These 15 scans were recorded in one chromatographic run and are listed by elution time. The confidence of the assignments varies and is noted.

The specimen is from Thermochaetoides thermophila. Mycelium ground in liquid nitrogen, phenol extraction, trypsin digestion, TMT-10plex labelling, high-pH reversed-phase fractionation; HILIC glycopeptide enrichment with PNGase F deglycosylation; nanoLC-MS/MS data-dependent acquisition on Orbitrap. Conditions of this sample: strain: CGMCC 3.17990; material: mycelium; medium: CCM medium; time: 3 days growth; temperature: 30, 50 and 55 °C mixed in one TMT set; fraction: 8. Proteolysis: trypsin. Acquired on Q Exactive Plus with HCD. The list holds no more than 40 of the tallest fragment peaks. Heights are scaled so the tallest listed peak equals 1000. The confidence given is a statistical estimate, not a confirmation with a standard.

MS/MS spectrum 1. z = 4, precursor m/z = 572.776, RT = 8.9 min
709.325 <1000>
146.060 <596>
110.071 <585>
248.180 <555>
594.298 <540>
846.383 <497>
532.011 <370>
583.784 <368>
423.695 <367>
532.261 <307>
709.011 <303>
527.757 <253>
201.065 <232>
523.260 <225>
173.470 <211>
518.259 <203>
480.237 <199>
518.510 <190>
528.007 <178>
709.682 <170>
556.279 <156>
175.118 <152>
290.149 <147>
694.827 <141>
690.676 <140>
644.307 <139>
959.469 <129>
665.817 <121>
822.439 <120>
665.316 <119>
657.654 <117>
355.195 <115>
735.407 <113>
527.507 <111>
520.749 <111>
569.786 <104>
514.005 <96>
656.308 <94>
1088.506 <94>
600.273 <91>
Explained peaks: {"709.325": "y6", "110.071": "immonium H", "594.298": "y5", "846.383": "y7", "423.695": "y7 2+", "527.757": "b7-H2O 2+", "523.260": "y4", "480.237": "y8 2+", "175.118": "y1", "694.827": "y12 2+", "644.307": "y11 2+", "959.469": "y8", "665.817": "b9 2+ 13C", "665.316": "b9 2+", "656.308": "b9-H2O 2+", "1088.506": "y9", "600.273": "y10-NH3 2+"}
Putative peptide: [TMT6plex]-W[Dioxidation]VESHTAQEIHDANYAR
Probability correct: 85%
Other candidates: none close
Chemical formula: C96[13C]4H147N28[15N]O33 | Bonds covered: 9 of 16 | From protein: HMG box domain-containing protein (CTHT_0009550, G0S0C7)

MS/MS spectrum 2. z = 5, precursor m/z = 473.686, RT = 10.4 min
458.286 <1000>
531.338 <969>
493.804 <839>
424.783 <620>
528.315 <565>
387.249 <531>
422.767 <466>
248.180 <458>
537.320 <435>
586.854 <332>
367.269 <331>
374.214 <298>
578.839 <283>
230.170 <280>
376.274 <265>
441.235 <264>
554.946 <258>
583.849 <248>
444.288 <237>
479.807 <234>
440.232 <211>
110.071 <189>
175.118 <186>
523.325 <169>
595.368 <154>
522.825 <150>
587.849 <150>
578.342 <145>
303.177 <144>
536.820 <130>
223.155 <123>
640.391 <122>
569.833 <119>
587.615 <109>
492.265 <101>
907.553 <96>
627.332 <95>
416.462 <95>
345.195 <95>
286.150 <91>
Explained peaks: {"458.286": "b5 2+", "531.338": "y5 2+", "493.804": "b6 2+", "424.783": "y3 2+", "528.315": "b7-H2O 2+", "387.249": "b3 2+", "422.767": "b4 2+", "537.320": "b7 2+", "586.854": "y6-NH3 2+", "367.269": "y2 2+", "578.839": "b8-H2O 2+", "230.170": "tag ion", "376.274": "y1", "523.325": "y5-NH3 2+ 13C", "595.368": "y6 2+", "522.825": "y5-NH3 2+", "587.849": "b8 2+"}
Putative peptide: [TMT6plex]-K[TMT6plex]ADAAASTQNVDK[TMT6plex]K[TMT6plex] selected as M+1
Probability correct: 99%
Other candidates: none close
Chemical formula: C91[13C]16H183N23[15N]4O31 | Bonds covered: 10 of 13 | From protein: ATP-dependent RNA helicase SUB2 (CTHT_0012740, G0S189)

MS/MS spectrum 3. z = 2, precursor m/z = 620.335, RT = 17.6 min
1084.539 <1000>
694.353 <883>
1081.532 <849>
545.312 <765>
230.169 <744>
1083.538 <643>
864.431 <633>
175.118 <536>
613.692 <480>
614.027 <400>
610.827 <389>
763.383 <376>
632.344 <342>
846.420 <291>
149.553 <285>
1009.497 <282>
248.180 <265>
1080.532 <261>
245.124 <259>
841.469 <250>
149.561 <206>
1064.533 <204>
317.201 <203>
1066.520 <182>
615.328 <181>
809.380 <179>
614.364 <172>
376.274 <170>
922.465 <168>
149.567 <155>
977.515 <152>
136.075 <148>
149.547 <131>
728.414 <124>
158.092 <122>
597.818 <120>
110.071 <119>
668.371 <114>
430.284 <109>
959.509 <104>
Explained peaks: {"694.353": "y6", "545.312": "b3", "230.169": "tag ion", "864.431": "b6", "175.118": "y1", "610.827": "precursor-H2O 2+", "763.383": "b5", "632.344": "b4", "846.420": "b6-H2O", "245.124": "y2-NH3", "317.201": "b1", "809.380": "y7", "922.465": "y8", "977.515": "b7", "158.092": "y1-NH3", "430.284": "b2", "959.509": "b7-H2O"}
Putative peptide: [TMT6plex]-SLDSMTISR selected as M+1
Probability correct: 99%
Other candidates: none close
Chemical formula: C48[13C]4H92N13[15N]O18S | Bonds covered: 8 of 8 | From protein: DNA replication licensing factor MCM5 (CTHT_0028550, G0S7R5)

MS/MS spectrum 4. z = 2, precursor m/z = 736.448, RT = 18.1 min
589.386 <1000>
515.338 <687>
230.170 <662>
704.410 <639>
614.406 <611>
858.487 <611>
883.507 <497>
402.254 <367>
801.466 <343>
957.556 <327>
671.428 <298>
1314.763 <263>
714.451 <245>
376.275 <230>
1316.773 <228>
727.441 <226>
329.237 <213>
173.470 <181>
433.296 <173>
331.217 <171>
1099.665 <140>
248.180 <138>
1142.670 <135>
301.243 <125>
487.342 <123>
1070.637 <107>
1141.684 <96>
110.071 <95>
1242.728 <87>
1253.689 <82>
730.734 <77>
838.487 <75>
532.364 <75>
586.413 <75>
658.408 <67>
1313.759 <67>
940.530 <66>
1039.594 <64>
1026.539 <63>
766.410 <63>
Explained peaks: {"589.386": "y4", "515.338": "b3", "230.170": "tag ion", "704.410": "y5", "614.406": "b4", "858.487": "y7", "883.507": "b7", "402.254": "b2", "801.466": "y6", "957.556": "y8", "671.428": "b5", "376.275": "y1", "727.441": "precursor-H2O 2+", "433.296": "y2", "331.217": "b1", "487.342": "a3", "1070.637": "y9", "1141.684": "y10", "532.364": "y3", "586.413": "a4", "940.530": "b8", "1039.594": "b9"}
Putative peptide: [TMT6plex]-TALVGPN[Deamidated]GVGK[TMT6plex]
Probability correct: 99%
Other candidates: none close
Chemical formula: C60[13C]8H116N14[15N]2O19 | Bonds covered: 10 of 10 | From protein: Putative ABC transporter protein (CTHT_0068740, G0SH54)

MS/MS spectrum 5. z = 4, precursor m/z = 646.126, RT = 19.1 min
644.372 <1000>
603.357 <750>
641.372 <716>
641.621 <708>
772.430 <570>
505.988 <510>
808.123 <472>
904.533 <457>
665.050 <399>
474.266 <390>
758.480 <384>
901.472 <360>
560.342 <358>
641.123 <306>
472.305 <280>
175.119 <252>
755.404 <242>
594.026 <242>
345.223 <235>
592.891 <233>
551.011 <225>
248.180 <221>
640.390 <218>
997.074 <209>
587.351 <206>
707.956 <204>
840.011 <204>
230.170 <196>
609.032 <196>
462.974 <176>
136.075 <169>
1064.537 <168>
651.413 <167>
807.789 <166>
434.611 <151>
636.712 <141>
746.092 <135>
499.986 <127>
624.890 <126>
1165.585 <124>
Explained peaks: {"644.372": "y6", "603.357": "b9 3+", "641.372": "precursor-NH3 4+", "641.621": "precursor-NH3 4+ 13C", "772.430": "y7", "505.988": "b7 3+", "904.533": "b9 2+", "665.050": "b11 3+", "474.266": "y4", "758.480": "b7 2+", "901.472": "y8", "560.342": "b8 3+", "641.123": "precursor-H2O 4+", "472.305": "b6 3+", "175.119": "y1", "755.404": "y7-NH3", "345.223": "y3", "997.074": "b11 2+", "587.351": "y5", "707.956": "b6 2+", "840.011": "b8 2+", "230.170": "tag ion", "136.075": "immonium Y", "1064.537": "y9", "651.413": "b5 2+", "434.611": "b5 3+", "1165.585": "y10"}
Putative peptide: [TMT6plex]-EK[TMT6plex]K[TMT6plex]PMITYEQGLEVAR selected as M+2
Probability correct: 99%
Other candidates: none close
Chemical formula: C107[13C]12H198N25[15N]3O32S | Bonds covered: 10 of 15 | From protein: GTP-binding protein RHO3 (CTHT_0001180, G0RZ01)

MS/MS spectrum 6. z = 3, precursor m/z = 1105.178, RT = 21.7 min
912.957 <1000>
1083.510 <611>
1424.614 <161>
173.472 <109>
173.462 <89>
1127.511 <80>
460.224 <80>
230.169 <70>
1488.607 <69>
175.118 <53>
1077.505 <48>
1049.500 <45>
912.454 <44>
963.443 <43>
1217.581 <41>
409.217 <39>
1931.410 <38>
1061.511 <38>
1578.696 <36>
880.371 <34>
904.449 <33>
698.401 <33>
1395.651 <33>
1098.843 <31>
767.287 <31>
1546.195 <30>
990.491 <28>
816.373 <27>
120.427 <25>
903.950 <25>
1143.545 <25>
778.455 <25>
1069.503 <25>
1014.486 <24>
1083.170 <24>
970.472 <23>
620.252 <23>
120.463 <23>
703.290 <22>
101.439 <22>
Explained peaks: {"912.957": "y13 2+", "1083.510": "precursor-CH4SO 3+", "1424.614": "b11-CH4SO", "1127.511": "y9", "460.224": "b2", "230.169": "tag ion", "1488.607": "b11", "175.118": "y1", "1049.500": "y16 2+", "963.443": "b6-CH4SO", "409.217": "y3", "880.371": "b5", "904.449": "y13-NH3 2+", "698.401": "int DPQK[TMT6plex]", "1098.843": "precursor-H2O 3+", "767.287": "b4", "816.373": "b5-CH4SO", "903.950": "y13-H2O 2+", "1143.545": "y18 2+", "970.472": "y14 2+", "620.252": "b3", "703.290": "b4-CH4SO"}
Putative peptide: [TMT6plex]-DDC[Carbamidomethyl]M[Oxidation]LFSTASDPQK[TMT6plex]DC[Carbamidomethyl]QSTIEAYR selected as M+1
Probability correct: 90%
Other candidates: none close
Chemical formula: C132[13C]8H220N34[15N]2O50S3 | Bonds covered: 11 of 23 | From protein: Putative DNA binding protein (CTHT_0057050, G0SCF7)

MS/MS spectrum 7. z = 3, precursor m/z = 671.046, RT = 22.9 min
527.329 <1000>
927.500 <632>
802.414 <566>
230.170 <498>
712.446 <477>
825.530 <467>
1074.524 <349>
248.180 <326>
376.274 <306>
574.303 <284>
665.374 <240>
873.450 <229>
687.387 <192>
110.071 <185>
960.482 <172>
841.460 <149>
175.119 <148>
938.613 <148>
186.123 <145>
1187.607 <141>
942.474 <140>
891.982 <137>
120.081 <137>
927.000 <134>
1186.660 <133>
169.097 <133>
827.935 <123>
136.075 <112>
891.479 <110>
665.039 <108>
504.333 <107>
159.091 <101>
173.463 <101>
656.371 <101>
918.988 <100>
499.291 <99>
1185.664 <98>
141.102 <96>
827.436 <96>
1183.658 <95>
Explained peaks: none made
Putative peptide: not identified

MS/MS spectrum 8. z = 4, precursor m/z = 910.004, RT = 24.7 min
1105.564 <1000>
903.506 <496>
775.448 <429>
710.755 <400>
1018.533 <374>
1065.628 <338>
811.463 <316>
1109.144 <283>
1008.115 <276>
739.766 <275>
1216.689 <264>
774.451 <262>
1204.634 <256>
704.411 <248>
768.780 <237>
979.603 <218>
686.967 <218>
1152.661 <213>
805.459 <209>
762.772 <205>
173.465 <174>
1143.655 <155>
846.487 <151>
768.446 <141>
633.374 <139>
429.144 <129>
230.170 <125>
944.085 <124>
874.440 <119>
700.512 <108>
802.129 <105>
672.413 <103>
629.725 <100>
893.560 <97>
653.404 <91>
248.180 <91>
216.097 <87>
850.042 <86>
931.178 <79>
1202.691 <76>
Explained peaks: {"1105.564": "y11", "903.506": "y9", "775.448": "y7", "710.755": "b15 3+", "1018.533": "y10", "1065.628": "b15 2+", "811.463": "b18 3+", "1109.144": "b16 2+", "1008.115": "b14 2+", "739.766": "b16 3+", "1216.689": "b18 2+", "1204.634": "y12", "704.411": "y6", "768.780": "b17 3+", "979.603": "b13 2+", "686.967": "b6 2+", "1152.661": "b17 2+", "1143.655": "b17-H2O 2+", "846.487": "y8", "633.374": "y5", "230.170": "tag ion", "944.085": "b12 2+", "700.512": "b2", "672.413": "b14 3+", "629.725": "b12 3+", "893.560": "b11 2+", "653.404": "b13 3+", "216.097": "int SQ", "850.042": "b10 2+"}
Putative peptide: [TMT6plex]-LK[TMT6plex]PAFK[TMT6plex]PTGASTAGN[Deamidated]SSQVSDGAAATLLMR selected as M+1
Probability correct: 90%
Other candidates: none close
Chemical formula: C150[13C]12H270N39[15N]3O49S | Bonds covered: 18 of 29 | From protein: acetyl-CoA C-acyltransferase (CTHT_0045020, G0S994)

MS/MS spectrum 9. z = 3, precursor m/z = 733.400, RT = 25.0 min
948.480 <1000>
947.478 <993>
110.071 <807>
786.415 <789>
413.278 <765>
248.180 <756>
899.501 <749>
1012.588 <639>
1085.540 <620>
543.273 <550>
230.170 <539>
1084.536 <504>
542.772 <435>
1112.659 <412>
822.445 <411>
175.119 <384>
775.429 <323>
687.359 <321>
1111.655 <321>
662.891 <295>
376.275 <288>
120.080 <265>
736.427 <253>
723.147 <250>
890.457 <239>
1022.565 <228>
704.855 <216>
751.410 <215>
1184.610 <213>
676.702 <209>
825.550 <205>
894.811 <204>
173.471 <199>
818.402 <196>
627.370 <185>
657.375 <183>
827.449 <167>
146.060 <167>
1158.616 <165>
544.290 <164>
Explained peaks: {"948.480": "y9 13C", "947.478": "y9", "110.071": "immonium H", "786.415": "b5", "899.501": "b6", "1012.588": "b7", "1085.540": "y10 13C", "543.273": "y10 2+ 13C", "230.170": "tag ion", "1084.536": "y10", "542.772": "y10 2+", "1112.659": "b8 13C", "175.119": "y1", "775.429": "y7", "687.359": "y6-NH3", "1111.655": "b8", "890.457": "y8", "657.375": "b4", "544.290": "b3"}
Putative peptide: [TMT6plex]-EQGIELLVHGDATEVVTR selected as M+3
Probability correct: 99%
Other candidates: none close
Chemical formula: C92[13C]4H160N25[15N]O32 | Bonds covered: 10 of 17 | From protein: GCS light chain (CTHT_0051000, G0SD97)

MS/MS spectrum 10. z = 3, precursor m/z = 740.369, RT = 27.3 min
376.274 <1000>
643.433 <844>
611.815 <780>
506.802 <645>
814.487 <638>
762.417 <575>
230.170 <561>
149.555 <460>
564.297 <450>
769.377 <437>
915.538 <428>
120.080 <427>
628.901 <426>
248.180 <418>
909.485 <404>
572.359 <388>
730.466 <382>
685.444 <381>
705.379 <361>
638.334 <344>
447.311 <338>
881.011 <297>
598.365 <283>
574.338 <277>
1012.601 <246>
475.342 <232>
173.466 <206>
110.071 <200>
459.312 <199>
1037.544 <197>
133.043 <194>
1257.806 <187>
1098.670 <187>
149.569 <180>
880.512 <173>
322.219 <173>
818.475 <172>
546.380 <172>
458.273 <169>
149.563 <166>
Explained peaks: {"376.274": "y1", "814.487": "b6", "230.170": "tag ion", "769.377": "y4", "915.538": "b7", "572.359": "b4", "685.444": "b5", "705.379": "y4-CH4SO", "638.334": "y3", "574.338": "y3-CH4SO", "459.312": "y2-CH4SO", "133.043": "immonium C(cam)"}
Putative peptide: [TMT6plex]-AGTLLETC[Carbamidomethyl]C[Carbamidomethyl]TIMDM[Oxidation]K[TMT6plex] selected as M+1
Probability correct: 95%
Other candidates: none close
Chemical formula: C86[13C]8H162N20[15N]2O30S4 | Bonds covered: 7 of 14 | From protein: CRAL-TRIO domain-containing protein (CTHT_0016350, G0S286)

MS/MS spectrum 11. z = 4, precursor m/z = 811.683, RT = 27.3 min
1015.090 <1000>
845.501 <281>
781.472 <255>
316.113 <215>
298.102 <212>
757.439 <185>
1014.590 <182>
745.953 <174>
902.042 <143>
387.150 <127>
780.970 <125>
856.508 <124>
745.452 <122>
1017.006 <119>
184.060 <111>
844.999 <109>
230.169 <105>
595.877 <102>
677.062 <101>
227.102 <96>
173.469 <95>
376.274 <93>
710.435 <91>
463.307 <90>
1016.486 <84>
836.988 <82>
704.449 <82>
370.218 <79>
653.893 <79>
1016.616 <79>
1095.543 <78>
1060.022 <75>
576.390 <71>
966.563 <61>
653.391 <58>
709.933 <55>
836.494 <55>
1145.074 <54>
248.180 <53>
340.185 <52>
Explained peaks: {"757.439": "b7", "856.508": "b8", "230.169": "tag ion", "1095.543": "y16 2+", "1060.022": "y15 2+", "1145.074": "y17 2+"}
Putative peptide: [TMT6plex]-VAGAATGVVVASPSK[TMT6plex]ANPD[Carbamidomethyl]YFYTWTR
Probability correct: 30%
Other candidates: none close

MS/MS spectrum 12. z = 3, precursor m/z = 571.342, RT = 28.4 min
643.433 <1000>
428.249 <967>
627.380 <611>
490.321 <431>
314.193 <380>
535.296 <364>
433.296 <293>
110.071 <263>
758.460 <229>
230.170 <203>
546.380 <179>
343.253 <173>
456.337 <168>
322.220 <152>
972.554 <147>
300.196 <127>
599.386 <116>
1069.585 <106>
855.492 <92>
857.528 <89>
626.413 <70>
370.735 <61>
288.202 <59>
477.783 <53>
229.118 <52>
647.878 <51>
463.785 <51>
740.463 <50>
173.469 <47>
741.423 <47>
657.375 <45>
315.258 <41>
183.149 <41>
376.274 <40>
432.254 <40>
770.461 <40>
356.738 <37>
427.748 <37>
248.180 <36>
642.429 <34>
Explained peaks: none made
Putative peptide: no confident match

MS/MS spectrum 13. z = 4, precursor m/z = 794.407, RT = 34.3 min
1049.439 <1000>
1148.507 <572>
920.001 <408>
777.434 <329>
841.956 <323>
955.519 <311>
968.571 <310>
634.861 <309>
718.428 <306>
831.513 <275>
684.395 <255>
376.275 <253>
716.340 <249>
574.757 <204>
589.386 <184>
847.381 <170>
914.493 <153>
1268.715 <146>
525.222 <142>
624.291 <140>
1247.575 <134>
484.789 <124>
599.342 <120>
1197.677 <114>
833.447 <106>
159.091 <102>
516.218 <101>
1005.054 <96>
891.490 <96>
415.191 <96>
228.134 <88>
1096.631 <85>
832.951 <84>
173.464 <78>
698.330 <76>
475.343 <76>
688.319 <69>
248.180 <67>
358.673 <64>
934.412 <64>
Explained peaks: {"1049.439": "b9-H2O", "1148.507": "b10-H2O", "920.001": "y14 2+", "777.434": "y11 2+", "841.956": "y12 2+", "955.519": "y15 2+", "968.571": "y6", "634.861": "y9 2+", "718.428": "y4", "831.513": "y5", "684.395": "y10 2+", "376.275": "y1", "716.340": "b6-H2O", "589.386": "y3", "847.381": "b7-H2O", "1268.715": "y9", "1247.575": "b11-H2O", "484.789": "y6 2+", "599.342": "y8 2+", "1197.677": "y8", "833.447": "y12-NH3 2+", "159.091": "immonium W", "1005.054": "y16 2+", "891.490": "y13 2+", "228.134": "int VAG", "1096.631": "y7", "832.951": "y12-H2O 2+", "475.343": "y2", "934.412": "b8-H2O"}
Putative peptide: [TMT6plex]-SN[Deamidated]GSGTMSDVVAGVEWVATQHLENVK[TMT6plex]
Probability correct: 90%
Other candidates: none close
Chemical formula: C131[13C]8H222N34[15N]2O46S | Bonds covered: 16 of 25 | From protein: Serine-type endopeptidase-like protein (CTHT_0008160, G0RZZ4)

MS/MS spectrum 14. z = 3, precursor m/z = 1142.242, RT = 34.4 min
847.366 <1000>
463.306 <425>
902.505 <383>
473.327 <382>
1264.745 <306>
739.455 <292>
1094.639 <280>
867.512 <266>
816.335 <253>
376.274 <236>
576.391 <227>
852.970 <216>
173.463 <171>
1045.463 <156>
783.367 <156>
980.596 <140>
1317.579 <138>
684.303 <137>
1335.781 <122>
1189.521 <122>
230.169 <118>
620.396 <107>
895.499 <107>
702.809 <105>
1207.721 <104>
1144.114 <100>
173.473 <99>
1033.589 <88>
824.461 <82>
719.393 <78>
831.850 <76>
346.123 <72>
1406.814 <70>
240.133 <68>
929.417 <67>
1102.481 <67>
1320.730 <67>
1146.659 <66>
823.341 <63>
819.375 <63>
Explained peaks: {"847.366": "b4", "463.306": "y2", "1264.745": "y9", "739.455": "y4", "1094.639": "y7", "867.512": "y5", "376.274": "y1", "576.391": "y3", "1045.463": "b6", "783.367": "b4-CH4SO", "980.596": "y6", "1317.579": "b9", "684.303": "b3", "1335.781": "y10", "1189.521": "b8", "230.169": "tag ion", "1207.721": "y8", "346.123": "int SEE", "1406.814": "y11", "1102.481": "b7", "819.375": "a4"}
Putative peptide: [TMT6plex]-M[Oxidation]C[Carbamidomethyl]FYPTGSQSEELIEAAGLNLQYISK[TMT6plex] selected as M+1
Probability correct: 99%
Other candidates: none close
Chemical formula: C146[13C]8H241N33[15N]2O48S2 | Bonds covered: 17 of 25 | From protein: Ribose-5-phosphate isomerase (CTHT_0031680, G0S4N8)

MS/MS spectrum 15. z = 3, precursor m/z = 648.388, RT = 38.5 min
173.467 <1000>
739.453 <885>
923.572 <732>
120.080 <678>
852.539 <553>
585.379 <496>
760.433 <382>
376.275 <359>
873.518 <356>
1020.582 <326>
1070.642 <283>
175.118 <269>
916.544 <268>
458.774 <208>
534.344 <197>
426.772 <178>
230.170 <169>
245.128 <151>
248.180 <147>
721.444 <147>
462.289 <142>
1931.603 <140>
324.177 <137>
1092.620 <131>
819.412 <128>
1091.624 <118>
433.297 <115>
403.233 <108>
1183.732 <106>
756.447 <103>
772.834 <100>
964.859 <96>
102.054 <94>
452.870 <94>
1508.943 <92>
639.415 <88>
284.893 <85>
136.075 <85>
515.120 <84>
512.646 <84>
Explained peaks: {"739.453": "b5", "923.572": "b7", "120.080": "immonium F", "852.539": "b6", "585.379": "b3", "760.433": "y6", "873.518": "y7", "1020.582": "y8", "1070.642": "b8", "175.118": "y1", "230.170": "tag ion", "245.128": "int PF", "721.444": "b5-H2O", "324.177": "y5 2+", "1092.620": "y9 13C", "1091.624": "y9", "403.233": "y3", "1183.732": "b9"}
Putative peptide: [TMT6plex]-ILQ[Deamidated]PGLAFLIPFIDR
Probability correct: 95%
Other candidates: none close
Chemical formula: C92[13C]4H152N19[15N]O22 | Bonds covered: 9 of 14 | From protein: Prohibitin-like protein (CTHT_0041710, G0SAB8)